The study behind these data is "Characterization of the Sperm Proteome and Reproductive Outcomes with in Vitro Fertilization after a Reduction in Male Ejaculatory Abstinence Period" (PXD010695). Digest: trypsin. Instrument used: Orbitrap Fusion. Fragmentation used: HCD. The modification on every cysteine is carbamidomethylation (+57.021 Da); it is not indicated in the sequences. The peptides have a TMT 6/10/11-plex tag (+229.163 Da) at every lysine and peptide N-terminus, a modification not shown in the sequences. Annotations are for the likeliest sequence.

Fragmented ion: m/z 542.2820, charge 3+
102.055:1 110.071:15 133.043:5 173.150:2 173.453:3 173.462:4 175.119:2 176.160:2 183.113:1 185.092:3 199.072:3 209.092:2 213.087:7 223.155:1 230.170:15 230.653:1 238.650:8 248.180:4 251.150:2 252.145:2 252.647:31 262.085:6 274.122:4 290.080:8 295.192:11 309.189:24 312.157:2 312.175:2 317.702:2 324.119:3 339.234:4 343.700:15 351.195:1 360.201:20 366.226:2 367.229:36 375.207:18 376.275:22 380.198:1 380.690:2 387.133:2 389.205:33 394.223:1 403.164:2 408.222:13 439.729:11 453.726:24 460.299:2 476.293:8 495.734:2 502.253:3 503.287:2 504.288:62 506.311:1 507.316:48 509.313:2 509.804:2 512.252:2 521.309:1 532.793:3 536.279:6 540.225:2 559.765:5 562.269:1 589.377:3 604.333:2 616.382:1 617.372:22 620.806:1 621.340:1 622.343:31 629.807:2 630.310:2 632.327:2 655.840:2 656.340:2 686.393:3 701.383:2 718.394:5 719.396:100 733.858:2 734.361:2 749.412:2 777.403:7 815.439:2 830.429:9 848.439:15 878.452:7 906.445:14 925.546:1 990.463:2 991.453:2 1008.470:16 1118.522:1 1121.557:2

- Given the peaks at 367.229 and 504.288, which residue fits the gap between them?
  The difference is 137.059, which corresponds to histidine (H), residue mass 137.059.

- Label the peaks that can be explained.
  376.275 is y(1); 507.316 is y(2); 622.343 is y(3); 719.396 is y(4); 360.201 is y(4)++; 848.439 is y(5); 1008.470 is y(6); 1121.557 is y(7); 629.807 is y(8)++; 367.229 is b(1); 504.288 is b(2); 252.647 is b(2)++; 617.372 is b(3); 309.189 is b(3)++; 777.403 is b(4); 389.205 is b(4)++; 906.445 is b(5); 453.726 is b(5)++; 502.253 is b(6)++; 1118.522 is b(7); 559.765 is b(7)++; 604.333 is y(3)-H2O; 701.383 is y(4)-H2O; 351.195 is y(4)-H2O++; 830.429 is y(5)-H2O; 990.463 is y(6)-H2O; 495.734 is y(6)-H2O++; 620.806 is y(8)-H2O++; 380.198 is b(4)-H2O++; 339.234 is a(1); 476.293 is a(2); 589.377 is a(3); 749.412 is a(4); 878.452 is a(5); 536.279 is parent-H2O+++; 185.092 is int PD-CO; 213.087 is int PD; 223.155 is int HL-CO; 251.150 is int HL; 262.085 is int CE-CO; 274.122 is int LC; 290.080 is int CE; 387.133 is int CEP; 403.164 is int LCE; 540.225 is int HLCE; 102.055 is imm. E; 110.071 is imm. H; 133.043 is imm. C(cam); 230.170 is tag ion; 630.310 is y(8)++ iso1

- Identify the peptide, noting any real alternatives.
  HHLCEPDMK, 0.99

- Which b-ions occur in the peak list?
  b1, b2, b3, b4, b5, b6 and b7.

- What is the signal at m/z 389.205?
  m/z 389.205, ion b(4)++, the first 4 residues (HHLC), charge 2+.

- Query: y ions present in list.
  y1, y2, y3, y4, y5, y6, y7 and y8.